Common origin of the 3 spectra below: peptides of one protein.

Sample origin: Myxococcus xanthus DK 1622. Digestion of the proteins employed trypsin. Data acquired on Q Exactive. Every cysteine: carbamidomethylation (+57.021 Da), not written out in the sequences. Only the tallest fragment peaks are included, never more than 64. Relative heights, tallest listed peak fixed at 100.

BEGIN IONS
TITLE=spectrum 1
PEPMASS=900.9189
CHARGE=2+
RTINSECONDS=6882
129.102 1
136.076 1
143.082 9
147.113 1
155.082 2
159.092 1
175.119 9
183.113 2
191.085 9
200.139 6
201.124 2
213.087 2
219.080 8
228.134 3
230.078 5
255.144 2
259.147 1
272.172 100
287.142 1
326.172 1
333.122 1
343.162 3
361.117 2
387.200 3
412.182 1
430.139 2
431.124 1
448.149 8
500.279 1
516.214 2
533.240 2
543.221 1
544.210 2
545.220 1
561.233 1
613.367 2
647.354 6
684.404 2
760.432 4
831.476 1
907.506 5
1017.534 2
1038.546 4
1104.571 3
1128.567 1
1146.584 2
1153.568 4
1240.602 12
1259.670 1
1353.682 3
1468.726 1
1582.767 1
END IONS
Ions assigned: y1 +R = 175.119, y2 +P = 272.172, y3 +D = 387.200, y4 +I = 500.279, y5 +F = 647.354, y6 +L = 760.432, y7 +F = 907.506, y8 +M = 1038.546, y9 +D = 1153.568, y10 +S = 1240.602, y11 +L = 1353.682, y12 +D = 1468.726, y13 +N = 1582.767, b2 +SM = 219.080, b3 +N = 333.122, b4 +D = 448.149, b5 +L = 561.233, y2-NH3 = 255.144, b4-H2O = 430.139, b4-NH3 = 431.124, b5-H2O = 543.221, b5-NH3 = 544.210, a2 = 191.085, a5 = 533.240, LS-H2O internal = 183.113, LS internal = 201.124, DP internal = 213.087, ND internal = 230.078, IDP internal = 326.172, NDL internal = 343.162, MND internal = 361.117
Interpretation: SMNDLSDMFLFIDPR
Match confidence: almost certain, 99%

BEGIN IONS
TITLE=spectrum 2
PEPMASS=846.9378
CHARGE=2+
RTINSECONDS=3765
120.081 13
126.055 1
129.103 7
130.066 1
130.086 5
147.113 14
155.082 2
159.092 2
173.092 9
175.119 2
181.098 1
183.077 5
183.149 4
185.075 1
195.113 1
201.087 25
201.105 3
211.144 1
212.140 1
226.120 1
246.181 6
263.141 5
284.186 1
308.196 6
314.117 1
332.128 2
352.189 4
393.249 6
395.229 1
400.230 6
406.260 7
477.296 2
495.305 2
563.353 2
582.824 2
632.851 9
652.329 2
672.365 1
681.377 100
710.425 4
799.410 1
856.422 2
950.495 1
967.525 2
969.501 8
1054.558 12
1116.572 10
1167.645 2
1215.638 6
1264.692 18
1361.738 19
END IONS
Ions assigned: y1 +K = 147.113, y2 +V = 246.181, y3 +F = 393.249, y5 +GL = 563.353, y6 +F = 710.425, y8 +QE = 967.525, y9 +S = 1054.558, y10 +L = 1167.645, y11 +P = 1264.692, y11++ = 632.851, y12 +P = 1361.738, y12++ = 681.377, b2 +EA = 201.087, b3 +M = 332.128, y1-H2O = 129.103, y1-NH3 = 130.086, y8-NH3 = 950.495, b2-H2O = 183.077, b3-H2O = 314.117, a2 = 173.092, PL-CO internal = 183.149, PP internal = 195.113, PL internal = 211.144, PPL internal = 308.196, PPLS internal = 395.229, PPLSQE internal = 652.329, F immonium = 120.081
Interpretation: EAMPPLSQEFGLFVK
Match confidence: almost certain, 99%

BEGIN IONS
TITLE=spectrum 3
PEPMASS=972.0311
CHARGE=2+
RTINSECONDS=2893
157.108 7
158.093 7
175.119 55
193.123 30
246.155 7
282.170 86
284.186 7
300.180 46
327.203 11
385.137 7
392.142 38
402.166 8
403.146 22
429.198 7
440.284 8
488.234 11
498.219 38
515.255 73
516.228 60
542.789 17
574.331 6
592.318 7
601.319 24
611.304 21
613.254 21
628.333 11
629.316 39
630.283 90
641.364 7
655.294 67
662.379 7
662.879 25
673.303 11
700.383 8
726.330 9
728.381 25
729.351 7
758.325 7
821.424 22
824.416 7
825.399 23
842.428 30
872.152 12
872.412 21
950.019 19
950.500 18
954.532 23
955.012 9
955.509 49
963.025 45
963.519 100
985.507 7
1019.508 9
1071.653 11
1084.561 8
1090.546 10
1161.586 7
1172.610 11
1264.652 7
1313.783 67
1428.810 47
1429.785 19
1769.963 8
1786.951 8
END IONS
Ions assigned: y1 +R = 175.119, y2 +A = 246.155, y5 +TNI = 574.331, y10 = 1071.653, y12 +LE = 1313.783, y13 +D = 1428.810, y17 = 1786.951, b5 = 515.255, b6 +D = 630.283, b8 +LE = 872.412, b9 +L = 985.507, b10 +V = 1084.561, b10++ = 542.789, b11++ +V = 592.318, y1-H2O = 157.108, y1-NH3 = 158.093, b6-NH3 = 613.254, b7-NH3 = 726.330, p-H2O++ = 963.025, p-NH3++ = 963.519
Interpretation: RVGSDDLELVVVSTNIAR
Match confidence: almost certain, 99%

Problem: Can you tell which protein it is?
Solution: Type II secretion system protein F domain protein (MXAN_4651, Q1D3F6).

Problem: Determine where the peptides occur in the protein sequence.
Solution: SMNDLSDMFLFIDPR (40-54), EAMPPLSQEFGLFVK (137-151), RVGSDDLELVVVSTNIAR (169-186).

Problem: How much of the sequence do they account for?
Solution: The protein has 281 residues and they cover 48 of them (17%).